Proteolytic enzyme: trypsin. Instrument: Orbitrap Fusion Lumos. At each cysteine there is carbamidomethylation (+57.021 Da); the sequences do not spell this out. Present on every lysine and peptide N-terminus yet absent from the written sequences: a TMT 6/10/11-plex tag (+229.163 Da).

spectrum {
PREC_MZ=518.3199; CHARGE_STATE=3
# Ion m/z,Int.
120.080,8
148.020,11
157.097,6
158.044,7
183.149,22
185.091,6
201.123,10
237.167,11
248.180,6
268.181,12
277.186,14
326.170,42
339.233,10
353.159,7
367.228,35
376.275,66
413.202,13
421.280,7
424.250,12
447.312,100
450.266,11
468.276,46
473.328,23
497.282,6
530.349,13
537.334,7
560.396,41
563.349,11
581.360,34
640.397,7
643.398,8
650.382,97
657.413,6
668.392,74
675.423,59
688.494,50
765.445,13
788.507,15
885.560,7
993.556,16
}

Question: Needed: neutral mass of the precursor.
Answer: 1551.938 Da, found by subtracting 1.00728 from the m/z and multiplying the difference by 3.

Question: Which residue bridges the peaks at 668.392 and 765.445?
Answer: Spacing 97.053 -> proline (P), residue mass 97.053.

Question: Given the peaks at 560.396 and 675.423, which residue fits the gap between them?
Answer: Taking the difference yields 115.027, in agreement with aspartate (D), residue mass 115.027.

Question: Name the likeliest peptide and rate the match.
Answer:
1) HTISPLDLAK 0.99

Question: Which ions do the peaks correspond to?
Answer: int(SP-CO) = 157.097 | int(SP) = 185.091 | int(IS) = 201.123 | int(PLD) = 326.170 | a1 = 339.233 | b1 = 367.228 | y1 = 376.275 | int(SPLD) = 413.202 | y2 = 447.312 | b2-H2O = 450.266 | b2 = 468.276 | b7 2+ = 497.282 | y3 = 560.396 | b3-H2O = 563.349 | b3 = 581.360 | a4 = 640.397 | b4-H2O = 650.382 | y4-H2O = 657.413 | b4 = 668.392 | y4 = 675.423 | b5 = 765.445 | y5 = 788.507 | y6 = 885.560 | b7 = 993.556

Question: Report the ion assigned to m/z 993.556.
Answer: m/z 993.556: b7, the first 7 residues (HTISPLD), charge 1+.

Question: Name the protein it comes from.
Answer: Poly(rC)-binding protein 1 (Pcbp1, P60335), residues 228 to 237.

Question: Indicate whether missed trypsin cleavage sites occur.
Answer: No missed cleavages.

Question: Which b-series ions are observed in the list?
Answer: b1, b2, b3, b4, b5 and b7.